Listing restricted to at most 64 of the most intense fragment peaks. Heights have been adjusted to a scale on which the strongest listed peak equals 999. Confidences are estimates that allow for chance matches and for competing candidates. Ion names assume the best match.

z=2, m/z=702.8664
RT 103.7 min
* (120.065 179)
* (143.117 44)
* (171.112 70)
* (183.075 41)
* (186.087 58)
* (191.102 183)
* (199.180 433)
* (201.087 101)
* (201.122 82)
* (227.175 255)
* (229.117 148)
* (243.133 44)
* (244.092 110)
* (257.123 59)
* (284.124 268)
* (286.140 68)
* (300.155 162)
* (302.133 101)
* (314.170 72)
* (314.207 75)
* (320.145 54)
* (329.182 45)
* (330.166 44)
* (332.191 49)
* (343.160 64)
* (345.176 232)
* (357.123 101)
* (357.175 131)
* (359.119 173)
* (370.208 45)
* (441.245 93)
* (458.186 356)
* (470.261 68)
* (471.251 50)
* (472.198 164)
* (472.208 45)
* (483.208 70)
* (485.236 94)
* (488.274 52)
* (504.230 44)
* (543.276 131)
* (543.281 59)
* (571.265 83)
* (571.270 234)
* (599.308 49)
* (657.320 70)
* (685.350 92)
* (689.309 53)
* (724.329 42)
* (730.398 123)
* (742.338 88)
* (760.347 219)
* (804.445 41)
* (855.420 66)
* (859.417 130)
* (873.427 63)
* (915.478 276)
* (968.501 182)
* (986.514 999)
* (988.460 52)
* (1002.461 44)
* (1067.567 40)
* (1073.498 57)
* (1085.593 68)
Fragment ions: 120.07: y1 +T | 191.10: y2 +A | 320.15: y3 +E | 227.18: b2 +LI | 314.21: b3 +S | 488.27: b5 +SS | 730.40: b7 +LE | 915.48: b9 +GQ | 986.51: b10 +A | 1085.59: b11 +V | 302.13: y3-H2O | 657.32: y7-H2O | 470.26: b5-H2O | 968.50: b10-H2O | 1067.57: b11-H2O | 199.18: a2 | 143.12: internal AV-CO | 171.11: internal AV | 183.08: internal EA-H2O | 186.09: internal GQ | 201.09: internal EA | 201.12: internal IS | 229.12: internal VE | 243.13: internal LE | 257.12: internal GQA | 300.16: internal LEG | 330.17: internal SLE
Candidates:
1. LISSSLEGQAVEAT (near certain)
Elemental formula: C59H101N15O24 | Calculated monoisotopic mass: 1403.7144 Da | Error: +2.7 ppm | Cleavages seen: 9 of 13 | Termini: one end was not made by the enzyme | Residues whose order the peaks leave open: L6-E7, G8-Q9

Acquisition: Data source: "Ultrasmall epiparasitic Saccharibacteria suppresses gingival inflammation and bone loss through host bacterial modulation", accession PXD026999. The origin of the sample is Schaalia odontolytica. Sample conditions: material: cell wall; medium: brain heart infusion (BHI) broth; time: 24 h growth; extract: mutanolysin-released cell wall proteins. Digestion: trypsin. The spectra were recorded on Orbitrap Fusion.